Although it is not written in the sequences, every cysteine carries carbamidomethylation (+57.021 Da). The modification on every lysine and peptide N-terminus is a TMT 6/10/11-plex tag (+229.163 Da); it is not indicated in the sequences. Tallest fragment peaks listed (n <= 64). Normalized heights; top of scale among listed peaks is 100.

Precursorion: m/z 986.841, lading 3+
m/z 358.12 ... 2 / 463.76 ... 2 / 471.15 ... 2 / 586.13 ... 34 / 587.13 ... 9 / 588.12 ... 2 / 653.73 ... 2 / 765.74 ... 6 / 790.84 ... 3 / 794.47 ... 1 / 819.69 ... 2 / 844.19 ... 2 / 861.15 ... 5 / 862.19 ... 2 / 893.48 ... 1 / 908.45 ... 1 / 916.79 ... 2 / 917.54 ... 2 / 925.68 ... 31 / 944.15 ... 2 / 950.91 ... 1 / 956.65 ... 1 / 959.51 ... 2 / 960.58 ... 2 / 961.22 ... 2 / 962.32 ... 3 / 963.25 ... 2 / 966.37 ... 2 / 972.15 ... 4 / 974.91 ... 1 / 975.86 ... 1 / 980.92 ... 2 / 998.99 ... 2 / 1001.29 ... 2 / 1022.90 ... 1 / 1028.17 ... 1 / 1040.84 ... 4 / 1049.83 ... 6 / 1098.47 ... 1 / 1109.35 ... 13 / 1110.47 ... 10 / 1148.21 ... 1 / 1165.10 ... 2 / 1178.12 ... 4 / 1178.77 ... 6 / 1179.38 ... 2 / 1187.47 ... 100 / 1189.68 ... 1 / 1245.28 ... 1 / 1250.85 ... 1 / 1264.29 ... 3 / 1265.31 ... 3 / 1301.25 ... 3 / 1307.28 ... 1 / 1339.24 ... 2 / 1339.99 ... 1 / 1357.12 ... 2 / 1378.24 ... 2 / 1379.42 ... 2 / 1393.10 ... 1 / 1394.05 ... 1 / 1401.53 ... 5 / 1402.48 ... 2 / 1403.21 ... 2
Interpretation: QLDPSRLPGINCGPDFTPSFANLGR
Reliability: 0.99
Modifications: only the fixed ones | Molecular formula: C127[13C]4H205N36[15N]O39S | Calculated monoisotopic mass: 2957.5021 Da | Bond coverage: 8 of 24 | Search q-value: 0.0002 | Species: Mus musculus | Order not shown by the fragments: P4-L7, P8-C12, G13-D15, P18-R25
Annotated peaks:
mz,ion
358.12,b1
471.15,b2
586.13,b3
587.13,b3 13C
790.84,b12^2
844.19,y8-17
861.15,y8
862.19,y8 13C
925.68,b15^2
960.58,y18^2
962.32,y9
963.25,y9 13C
998.99,b16^2
1109.35,y10
1110.47,y10 13C
1178.12,y22-18^2
1187.47,y22^2
1301.25,y24^2

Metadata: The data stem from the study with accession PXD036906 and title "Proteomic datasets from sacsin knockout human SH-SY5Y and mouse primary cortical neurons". Origin (species): Mus musculus. Proteins were subjected to digestion with trypsin. How were the ions fragmented? By CID. Fragment tolerance: 0.5 m/z.